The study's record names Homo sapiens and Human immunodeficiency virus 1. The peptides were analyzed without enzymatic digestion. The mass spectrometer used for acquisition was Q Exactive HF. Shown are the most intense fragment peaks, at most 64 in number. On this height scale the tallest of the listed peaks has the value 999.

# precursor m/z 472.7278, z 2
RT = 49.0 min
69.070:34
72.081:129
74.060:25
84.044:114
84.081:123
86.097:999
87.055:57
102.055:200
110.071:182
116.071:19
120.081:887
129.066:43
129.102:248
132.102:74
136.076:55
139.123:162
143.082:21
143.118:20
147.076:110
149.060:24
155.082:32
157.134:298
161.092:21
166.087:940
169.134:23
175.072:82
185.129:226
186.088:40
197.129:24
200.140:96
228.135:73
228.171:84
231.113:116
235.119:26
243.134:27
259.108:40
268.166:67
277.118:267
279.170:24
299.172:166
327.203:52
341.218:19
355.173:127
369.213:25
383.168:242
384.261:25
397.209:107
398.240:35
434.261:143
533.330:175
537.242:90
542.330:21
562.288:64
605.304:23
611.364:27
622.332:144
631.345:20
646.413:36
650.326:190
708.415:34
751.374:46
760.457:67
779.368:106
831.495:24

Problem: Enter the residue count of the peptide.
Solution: 9 residues long.

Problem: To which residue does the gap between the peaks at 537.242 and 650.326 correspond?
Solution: It works out to 113.084, which fits leucine or isoleucine (L/I) (residue mass 113.084).

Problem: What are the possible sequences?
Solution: SSAHPGLEF [very high]

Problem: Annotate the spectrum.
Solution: 84.044 E-18 immonium; 86.097 L/I immonium; 102.055 E immonium; 110.071 H immonium; 120.081 F immonium; 147.076 a2; 155.082 int(PG); 166.087 y1; 175.072 b2; 235.119 int(HP); 243.134 int(LE); 268.166 int(PGL); 277.118 y2-18; 355.173 a4; 383.168 b4; 397.209 int(PGLE); 537.242 b6; 562.288 y5; 622.332 a7; 650.326 b7; 751.374 a8; 779.368 b8
Likely interfering peptide: IANIVKSSL, 2+, precursor 472.79. Ions: 132.102 y1; 185.129 b2; 299.172 b3; 434.261 y4; 533.330 y5; 646.413 y6; 760.457 y7; 831.495 y8